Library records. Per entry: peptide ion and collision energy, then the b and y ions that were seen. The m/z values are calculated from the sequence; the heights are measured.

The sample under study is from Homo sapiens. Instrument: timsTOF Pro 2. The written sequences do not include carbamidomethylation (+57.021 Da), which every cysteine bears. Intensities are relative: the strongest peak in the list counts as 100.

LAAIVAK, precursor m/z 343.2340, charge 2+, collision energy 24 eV
218.150 5 y2
256.166 97 b3
317.218 100 y3
430.302 55 y4
468.318 56 b5
501.340 53 y5
572.377 54 y6

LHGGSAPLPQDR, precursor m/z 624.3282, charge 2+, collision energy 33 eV
251.150 9 b2
308.172 4 b3
365.193 5 b4
418.204 3 y3
452.225 9 b5
515.257 17 y4
523.262 21 b6
620.315 12 b7
628.341 3 y5
725.394 34 y6
733.399 5 b8
796.431 15 y7
830.452 2 b9
883.463 10 y8
940.485 15 y9
958.510 3 b10
997.506 100 y10
1073.537 5 b11
1134.565 1 y11

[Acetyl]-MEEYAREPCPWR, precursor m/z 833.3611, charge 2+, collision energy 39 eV
303.101 75 b2
432.144 75 b3
458.251 43 y3
595.207 43 b4
618.282 81 y4
715.334 100 y5
822.345 16 b6
844.377 8 y6
951.388 7 b7
1208.471 9 b9
1491.603 7 b11

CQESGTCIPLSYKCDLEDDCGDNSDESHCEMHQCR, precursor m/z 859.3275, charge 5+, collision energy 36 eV
289.096 34 b2
335.150 29 y2
366.157 62 y5++
418.139 51 b3
463.208 54 y3
505.171 41 b4
562.193 52 b5
579.224 41 y8++
600.267 25 y4
622.740 42 y9++
663.240 100 b6
687.261 34 y10++
731.308 25 y5
744.774 54 y11++
788.290 33 y12++
823.271 65 b7
842.860 46 b14++
845.312 52 y13++
860.350 30 y6
900.373 36 b15++
902.825 33 y14++
931.336 68 y15++
936.355 50 b8
1011.351 25 y16++
1020.381 4 y7
1021.437 25 b17++
1068.865 38 y17++
1078.950 32 b18++
1126.378 48 y18++
1136.464 19 b19++
1146.492 21 b10
1157.440 36 y8
1190.900 18 y19++
1233.524 26 b11
1244.990 25 b21++
1247.442 30 y20++
1302.503 21 b22++
1304.955 22 y21++
1373.514 11 y10
1384.970 43 y22++
1530.550 24 y24++
1575.573 19 y12

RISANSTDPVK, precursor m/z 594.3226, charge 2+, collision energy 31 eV
343.234 45 y3
357.224 15 b3
542.305 33 b5
559.309 27 y5
629.337 38 b6
730.384 30 b7
760.384 27 y7
831.421 3 y8
845.411 100 b8
918.453 31 y9
942.464 43 b9
1041.532 29 b10

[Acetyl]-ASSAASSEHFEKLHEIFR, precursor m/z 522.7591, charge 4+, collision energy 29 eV
564.314 56 y4
678.365 73 y10++
701.373 80 y5
786.402 98 y12++
814.457 12 y6
829.918 59 y13++
865.436 88 y14++
944.471 100 y16++
1218.663 70 y9

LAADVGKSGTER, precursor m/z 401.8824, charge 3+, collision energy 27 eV
367.693 93 y7++
417.227 57 y8++
462.231 74 y4
545.778 43 y11++
549.263 92 y5
677.358 56 y6
734.379 100 y7
833.448 18 y8
948.474 34 y9

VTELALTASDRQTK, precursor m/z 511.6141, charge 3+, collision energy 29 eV
324.177 41 y5++
453.736 48 y8++
510.278 59 y9++
532.320 69 y4
545.796 8 y10++
602.338 98 y11++
647.347 18 y5
666.859 87 y12++
717.383 100 y13++
734.379 45 y6
805.416 35 y7
906.464 84 y8
1001.515 48 b10
1019.548 40 y9
1090.585 26 y10

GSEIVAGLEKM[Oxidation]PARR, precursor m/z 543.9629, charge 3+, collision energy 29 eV
274.103 18 b3
331.220 30 y2
387.187 45 b4
452.245 35 y7++
486.256 12 b5
499.310 23 y4
508.787 42 y8++
537.298 82 y9++
557.293 12 b6
572.816 58 y10++
622.351 100 y11++
646.345 16 y5
678.893 30 y12++
743.414 18 y13++
774.440 15 y6

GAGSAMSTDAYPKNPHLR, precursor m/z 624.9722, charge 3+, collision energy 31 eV
273.119 17 b4
288.203 27 y2
344.156 32 b5
425.262 29 y3
431.256 23 y7++
475.197 14 b6
512.788 28 y8++
522.315 76 y4
548.307 31 y9++
605.820 17 y10++
619.280 48 b13++
636.358 26 y5
656.344 9 y11++
699.860 21 y12++
764.453 34 y6
765.380 23 y13++
778.304 23 b9
800.899 28 y14++
844.415 18 y15++
861.505 100 y7
872.925 41 y16++
1024.569 11 y8
1095.606 16 y9
1109.457 13 b12
1311.680 17 y11
1398.712 4 y12

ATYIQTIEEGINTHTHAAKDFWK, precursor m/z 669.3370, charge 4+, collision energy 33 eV
333.192 44 y2
336.155 61 b3
449.239 28 b4
480.261 84 y3
552.285 15 y9++
577.298 92 b5
595.287 36 y4
671.339 37 y11++
678.346 41 b6
723.382 37 y5
728.360 83 y12++
784.902 63 y13++
794.420 41 y6
813.413 92 y14++
865.457 46 y7
877.934 62 y15++
942.455 95 y16++
998.997 53 y17++
1002.516 33 y8
1040.526 45 b19++
1049.515 100 b9
1049.521 98 y18++
1103.563 37 y9
1106.536 56 b10
1113.551 69 y19++
1240.622 34 y10
1341.670 34 y11

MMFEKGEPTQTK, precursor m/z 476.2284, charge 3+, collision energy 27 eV
248.160 8 y2
263.088 23 b2
444.743 68 y8++
477.267 38 y4
509.264 43 y9++
574.320 34 y5
582.798 100 y10++
648.319 55 y11++
703.362 62 y6
724.316 35 b6
760.384 55 y7
888.479 65 y8
1017.521 36 y9
1164.589 31 y10

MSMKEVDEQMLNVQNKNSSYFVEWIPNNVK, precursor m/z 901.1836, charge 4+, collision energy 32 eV
435.745 17 y7++
475.702 48 b8++
500.267 42 y8++
571.320 100 y5
605.251 29 b10++
623.335 32 y10++
661.793 34 b11++
684.404 51 y6
704.867 4 y11++
706.326 36 b6
718.815 44 b12++
768.349 27 b13++
821.353 34 b7
832.378 9 b14++
870.483 25 y7
953.447 24 b16++
999.526 34 y8
1053.984 16 b18++
1097.500 23 b19++
1098.594 25 y9
1140.574 44 y19++
1179.032 74 b20++
1209.495 4 b10
1252.566 24 b21++
1302.101 18 b22++
1366.622 30 b23++

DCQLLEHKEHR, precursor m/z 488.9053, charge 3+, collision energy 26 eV
276.065 30 b2
353.691 51 y5++
418.212 58 y6++
474.754 40 y7++
531.296 100 y8++
569.315 42 y4
706.374 43 y5
835.417 15 y6
948.501 15 y7
1061.585 12 y8